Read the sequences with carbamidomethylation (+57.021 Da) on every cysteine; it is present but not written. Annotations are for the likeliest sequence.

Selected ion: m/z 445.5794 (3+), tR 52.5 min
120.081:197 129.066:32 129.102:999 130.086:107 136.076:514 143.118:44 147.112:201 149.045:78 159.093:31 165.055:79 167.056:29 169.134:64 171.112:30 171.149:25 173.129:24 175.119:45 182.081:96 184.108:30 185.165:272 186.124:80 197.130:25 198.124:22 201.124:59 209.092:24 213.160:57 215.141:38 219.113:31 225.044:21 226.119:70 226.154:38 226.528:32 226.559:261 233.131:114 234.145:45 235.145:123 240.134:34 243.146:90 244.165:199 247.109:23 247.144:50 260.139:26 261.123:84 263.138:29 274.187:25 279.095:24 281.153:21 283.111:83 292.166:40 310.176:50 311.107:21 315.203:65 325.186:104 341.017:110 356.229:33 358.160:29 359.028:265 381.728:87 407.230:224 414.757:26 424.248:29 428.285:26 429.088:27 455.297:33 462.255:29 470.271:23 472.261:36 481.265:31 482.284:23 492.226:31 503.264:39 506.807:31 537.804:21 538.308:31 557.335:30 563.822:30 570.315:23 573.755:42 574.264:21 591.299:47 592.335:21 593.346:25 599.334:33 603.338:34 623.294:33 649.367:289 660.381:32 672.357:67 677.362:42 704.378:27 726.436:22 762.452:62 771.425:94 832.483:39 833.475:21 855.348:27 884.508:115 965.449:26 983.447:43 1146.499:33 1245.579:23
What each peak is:
mz,ion
147.112,y1 +K
234.145,y2 +S
462.255,y4 +EV
591.299,y5 +E
704.378,y6 +I
832.483,y7 +K
481.265,y8(2+) +E
537.804,y9(2+) +I
261.123,b2 +M(+15.99)L
129.102,y1-H2O
130.086,y1-NH3
315.203,y3-H2O
574.264,y5-NH3
472.261,y8-H2O(2+)
197.130,b2-CH4SO
726.436,b6-H2O
233.131,a2
424.248,precursor-CH4SO(3+)
Candidate: M(+15.99)LIEKIEEVSK
How sure: very likely
Alternative assignments: none found
PTMs: oxidation on M1
Formula: C58H103N13O20S
Calculated mass: 1333.7163 Da
Error: +0.0 ppm
Source protein: Methyl-accepting chemotaxis protein (Ferpe_0367, H9UAG4)
Position in protein: 575-585
Organism: Fervidobacterium pennivorans
Measured neutral mass: 1333.716 Da
Residues the ladder does not order: M1-L2, E8-V9

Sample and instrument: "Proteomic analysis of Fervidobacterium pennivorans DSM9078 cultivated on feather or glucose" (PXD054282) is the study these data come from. Sampled organism(s): Fervidobacterium pennivorans DSM 9078. Protease used: trypsin. Spectra were acquired on Orbitrap Exploris 480.